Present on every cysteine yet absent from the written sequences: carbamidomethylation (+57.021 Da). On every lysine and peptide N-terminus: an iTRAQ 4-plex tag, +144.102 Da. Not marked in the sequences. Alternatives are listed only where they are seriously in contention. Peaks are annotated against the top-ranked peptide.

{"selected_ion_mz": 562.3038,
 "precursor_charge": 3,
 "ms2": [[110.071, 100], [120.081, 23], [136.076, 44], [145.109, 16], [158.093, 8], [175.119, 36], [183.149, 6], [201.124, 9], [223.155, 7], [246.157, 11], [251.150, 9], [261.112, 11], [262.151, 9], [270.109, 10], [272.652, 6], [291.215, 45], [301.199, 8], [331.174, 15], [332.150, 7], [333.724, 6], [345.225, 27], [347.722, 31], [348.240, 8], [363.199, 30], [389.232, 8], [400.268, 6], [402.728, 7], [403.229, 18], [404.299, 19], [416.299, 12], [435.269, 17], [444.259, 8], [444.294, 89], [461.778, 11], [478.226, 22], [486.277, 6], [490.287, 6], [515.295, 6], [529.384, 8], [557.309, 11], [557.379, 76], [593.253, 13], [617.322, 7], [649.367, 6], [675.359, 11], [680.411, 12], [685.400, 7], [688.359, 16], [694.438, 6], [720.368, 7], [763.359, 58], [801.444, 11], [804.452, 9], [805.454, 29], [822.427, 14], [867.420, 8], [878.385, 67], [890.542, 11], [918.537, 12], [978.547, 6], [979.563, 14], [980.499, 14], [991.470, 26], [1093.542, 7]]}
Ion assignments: y1 = 175.119, y2 = 262.151, y3 = 363.199, y4 = 478.226, y5 = 593.253, y7 = 763.359, y8 = 878.385, y9 = 991.470, b1 = 246.157, b2 = 345.225, b3 = 444.294, b4 = 557.379, b5 = 694.438, b5^2 = 347.722, b7^2 = 461.778, b8 = 979.563, b8^2 = 490.287, y1-17 = 158.093, a3 = 416.299, a4 = 529.384, internal LH-28 = 223.155, internal LH = 251.150, Imm-H = 110.071, whole tag = 145.109
Best candidate: TVVLHIDGLDDTSR 99%
PTMs: only the fixed ones | Molecular formula: C69[13C]3H121N20[15N]O25 | Mass error: -1.1 ppm | Explained intensity: 59% | Backbone bonds with an ion: 13 of 13 | From protein: Armadillo repeat-containing protein 1 (Armc1, Q9D7A8) | Taxon: Mus musculus

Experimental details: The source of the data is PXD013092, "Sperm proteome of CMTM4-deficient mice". Species: Mus musculus. Sample details: material: sperm; itraq mix: Cmtm4 knockout and wild type. enzyme=trypsin. Instrument of acquisition: Q Exactive.